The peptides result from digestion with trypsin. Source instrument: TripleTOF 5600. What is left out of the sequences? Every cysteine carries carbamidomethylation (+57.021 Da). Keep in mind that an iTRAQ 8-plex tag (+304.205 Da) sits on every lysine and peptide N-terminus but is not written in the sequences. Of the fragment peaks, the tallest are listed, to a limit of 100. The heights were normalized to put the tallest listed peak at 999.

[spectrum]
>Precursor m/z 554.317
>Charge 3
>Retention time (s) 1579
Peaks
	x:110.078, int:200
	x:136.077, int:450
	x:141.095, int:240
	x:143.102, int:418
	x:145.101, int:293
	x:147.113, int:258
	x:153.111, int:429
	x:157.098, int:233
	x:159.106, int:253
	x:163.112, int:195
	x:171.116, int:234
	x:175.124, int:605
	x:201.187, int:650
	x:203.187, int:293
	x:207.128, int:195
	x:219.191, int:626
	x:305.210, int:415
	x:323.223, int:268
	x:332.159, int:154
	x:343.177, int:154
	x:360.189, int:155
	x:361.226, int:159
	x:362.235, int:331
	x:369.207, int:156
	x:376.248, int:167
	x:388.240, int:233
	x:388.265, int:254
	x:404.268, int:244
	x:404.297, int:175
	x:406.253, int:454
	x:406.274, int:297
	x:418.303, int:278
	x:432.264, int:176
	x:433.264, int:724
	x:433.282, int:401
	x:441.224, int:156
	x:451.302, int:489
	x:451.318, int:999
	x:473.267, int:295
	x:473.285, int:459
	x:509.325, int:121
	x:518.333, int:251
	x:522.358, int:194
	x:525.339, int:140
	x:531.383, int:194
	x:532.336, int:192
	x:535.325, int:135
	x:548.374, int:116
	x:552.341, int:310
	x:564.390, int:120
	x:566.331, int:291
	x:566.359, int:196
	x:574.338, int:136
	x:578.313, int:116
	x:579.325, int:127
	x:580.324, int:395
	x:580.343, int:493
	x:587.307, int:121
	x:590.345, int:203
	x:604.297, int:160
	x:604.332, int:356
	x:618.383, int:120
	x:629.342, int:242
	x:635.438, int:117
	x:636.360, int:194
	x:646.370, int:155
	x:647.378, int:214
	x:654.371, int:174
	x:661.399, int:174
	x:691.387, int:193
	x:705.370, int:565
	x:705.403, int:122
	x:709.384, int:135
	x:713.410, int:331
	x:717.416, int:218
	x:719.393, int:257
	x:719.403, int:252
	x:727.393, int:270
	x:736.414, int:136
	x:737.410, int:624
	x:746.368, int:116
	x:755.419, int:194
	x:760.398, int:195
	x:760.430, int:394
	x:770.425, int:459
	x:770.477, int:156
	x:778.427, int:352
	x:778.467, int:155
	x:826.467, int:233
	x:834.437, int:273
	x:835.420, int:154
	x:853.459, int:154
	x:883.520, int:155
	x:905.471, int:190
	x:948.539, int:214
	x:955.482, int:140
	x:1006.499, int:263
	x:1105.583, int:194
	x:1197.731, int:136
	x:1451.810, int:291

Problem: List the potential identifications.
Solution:
#1 QFPTIGFDK | 99%

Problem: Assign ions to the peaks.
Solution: 451.318 -> y1, 433.264 -> b1, 580.343 -> b2, 770.425 -> y4, 305.210 -> whole tag, 760.430 -> b4-H2O, 778.427 -> b4, 713.410 -> y3, 552.341 -> a2, 566.331 -> y2, 948.539 -> b6, 883.520 -> y5
Likely co-fragmented peptide: TFTTAETMLNAR (3+, m/z 553.96): 654.371 -> b3, 705.370 -> y6, 755.419 -> b4, 1006.499 -> y9